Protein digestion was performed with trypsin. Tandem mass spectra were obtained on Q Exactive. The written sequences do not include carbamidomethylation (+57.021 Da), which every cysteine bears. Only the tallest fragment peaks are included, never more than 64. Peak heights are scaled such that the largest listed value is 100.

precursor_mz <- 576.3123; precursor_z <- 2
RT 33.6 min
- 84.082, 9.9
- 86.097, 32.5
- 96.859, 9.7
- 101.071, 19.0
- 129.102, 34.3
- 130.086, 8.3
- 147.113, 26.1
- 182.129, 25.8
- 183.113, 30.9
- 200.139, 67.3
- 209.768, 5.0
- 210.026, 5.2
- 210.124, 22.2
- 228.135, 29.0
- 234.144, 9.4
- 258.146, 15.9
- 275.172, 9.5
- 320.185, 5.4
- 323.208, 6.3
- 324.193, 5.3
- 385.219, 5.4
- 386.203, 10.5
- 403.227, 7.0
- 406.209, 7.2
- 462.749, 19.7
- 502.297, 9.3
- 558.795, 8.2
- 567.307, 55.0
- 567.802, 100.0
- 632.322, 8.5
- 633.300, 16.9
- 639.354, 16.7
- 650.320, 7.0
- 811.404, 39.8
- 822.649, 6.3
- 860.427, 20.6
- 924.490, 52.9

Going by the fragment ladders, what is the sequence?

The neutral mass is 1150.610 Da for the 2+ precursor at m/z 576.3123.

In the y series, reading runs from the C-terminus and begins at water plus a proton (19.018):
y1 147.113: +128.095 = K
y2 275.172: +128.059 = Q
y3 403.227: +128.055 = Q
y4 502.297: +99.070 = V
y5 639.354: +137.057 = H
y7 811.404: +172.050 = a gap that may be D + G (this step gives no order)
y8 924.490: +113.086 = L/I
How far from the last y ion to MH+? 227.13 = a gap that may be A + R, or L/I + N, or Q + V (this step gives no order)

b ions: N-terminus first, starting mass one proton (1.007):
b2 228.135: +227.128 = a gap that may be A + R, or L/I + N, or Q + V (this step gives no order)
b ion 650.320: +422.185 = a stretch of undetermined residues

Partial sequence: [227.128]L[172.050]HVQQK. L is written for L/I.

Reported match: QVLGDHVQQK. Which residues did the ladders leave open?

227.128 = QV (calculated 227.127)
172.050 = GD (calculated 172.048)
The whole peptide comes to 1150.609 Da, against 1150.610 measured.

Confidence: confident, 99%
Matched peaks:
- 84.082: immonium K-NH3
- 86.097: immonium L/I
- 101.071: a(1)
- 129.102: y(1)-H2O
- 130.086: y(1)-NH3
- 147.113: y(1)
- 200.139: a(2)
- 210.124: b(2)-H2O
- 228.135: b(2)
- 258.146: y(2)-NH3
- 275.172: y(2)
- 320.185: y(5)++
- 323.208: b(3)-H2O
- 324.193: b(3)-NH3
- 385.219: y(3)-H2O
- 386.203: y(3)-NH3
- 403.227: y(3)
- 406.209: y(7)++
- 462.749: y(8)++
- 502.297: y(4)
- 567.307: parent-H2O++
- 567.802: parent-NH3++
- 632.322: b(6)-H2O
- 633.300: b(6)-NH3
- 639.354: y(5)
- 650.320: b(6)
- 811.404: y(7)
- 860.427: b(8)-NH3
- 924.490: y(8)